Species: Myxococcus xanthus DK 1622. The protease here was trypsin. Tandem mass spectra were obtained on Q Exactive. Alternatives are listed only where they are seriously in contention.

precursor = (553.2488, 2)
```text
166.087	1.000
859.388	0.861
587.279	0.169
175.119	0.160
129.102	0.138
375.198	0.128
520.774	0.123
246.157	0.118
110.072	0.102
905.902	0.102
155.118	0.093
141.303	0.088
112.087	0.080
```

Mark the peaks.
175.12 = y1 +R | 246.16 = y2 +A | 375.20 = y3 +E | 587.28 = y5 +PD | 859.39 = y9 | 112.09 = R-NH3 immonium

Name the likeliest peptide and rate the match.
VM[+15.9949]GGGTPDEAR, 99%

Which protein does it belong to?
glutathione transferase (MXAN_1427, Q1DCD9), residues 120 to 130.

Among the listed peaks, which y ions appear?
y1, y2, y3, y5 and y9.